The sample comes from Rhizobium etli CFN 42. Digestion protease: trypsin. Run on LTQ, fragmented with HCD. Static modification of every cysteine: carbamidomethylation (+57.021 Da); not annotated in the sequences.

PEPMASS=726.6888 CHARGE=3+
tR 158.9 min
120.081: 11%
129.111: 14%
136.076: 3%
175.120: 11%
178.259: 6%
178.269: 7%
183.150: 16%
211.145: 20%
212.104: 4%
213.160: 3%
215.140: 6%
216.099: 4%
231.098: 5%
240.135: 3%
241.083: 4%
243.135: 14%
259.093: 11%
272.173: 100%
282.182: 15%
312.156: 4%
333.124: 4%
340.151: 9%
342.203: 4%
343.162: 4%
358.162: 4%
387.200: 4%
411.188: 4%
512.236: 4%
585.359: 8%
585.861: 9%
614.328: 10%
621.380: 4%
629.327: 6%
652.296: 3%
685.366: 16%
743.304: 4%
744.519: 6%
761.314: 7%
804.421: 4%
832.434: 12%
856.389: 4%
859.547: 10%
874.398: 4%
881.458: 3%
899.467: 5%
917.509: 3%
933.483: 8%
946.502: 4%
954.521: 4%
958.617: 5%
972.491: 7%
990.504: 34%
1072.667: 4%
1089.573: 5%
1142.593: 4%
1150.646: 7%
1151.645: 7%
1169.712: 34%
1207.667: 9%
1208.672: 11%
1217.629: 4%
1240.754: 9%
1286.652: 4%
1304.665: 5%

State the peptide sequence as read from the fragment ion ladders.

Neutral precursor mass: 2177.045 Da, from m/z 726.6888 at charge 3+.

y ladder from the C-terminus, baseline water + proton = 19.018:
y1 175.120: +156.102 = R
y2 272.173: +97.053 = P
y3 387.200: +115.027 = D
y5 614.328: +227.128 = a gap that fits A + R, or L/I + N, or Q + V (order open)
y6 685.366: +71.038 = A
y7 832.434: +147.068 = F
y8 933.483: +101.049 = T
y9 990.504: +57.021 = G
y10 1089.573: +99.069 = V
y ion 1217.629: +128.056 = a gap that fits Q, or A + G (order open)
y ion 1304.665: +87.036 = S
From the end of the y ladder to the whole peptide (MH+): 873.39 = residues left unassigned

We read the b series from the N-terminus, starting from a proton (1.007):
b2 259.093: +258.086 = a gap consistent with E + E
b3 358.162: +99.069 = V
b ion 761.314: +403.152 = residues left unassigned
b ion 874.398: +113.084 = L/I

The steps fix [258.086 Da]V[403.152 Da]LS[128.056 Da]VGTFA[227.128 Da]DPR, where a mass stands for residues that they leave open. L is written for L/I.

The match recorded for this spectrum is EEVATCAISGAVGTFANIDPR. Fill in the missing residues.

- EE: calculated 258.085, observed 258.086
- ATC[+57.0215]A: calculated 403.153, observed 403.152
- GA: calculated 128.059, observed 128.056
- NI: calculated 227.127, observed 227.128
The whole peptide comes to 2177.042 Da, against 2177.045 measured.

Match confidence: 0.99
Identified fragments:
175.120	y1
272.173	y2
387.200	y3
614.328	y5
685.366	y6
832.434	y7
933.483	y8
990.504	y9
1089.573	y10
1217.629	y12
1304.665	y13
259.093	b2
358.162	b3
761.314	b7
874.398	b8
972.491	y9-H2O
1142.593	y11-H2O
1286.652	y13-H2O
241.083	b2-H2O
340.151	b3-H2O
411.188	b4-H2O
512.236	b5-H2O
743.304	b7-H2O
856.389	b8-H2O
231.098	a2
216.099	int SGA
333.124	int ATC
343.162	int NID
120.081	immonium F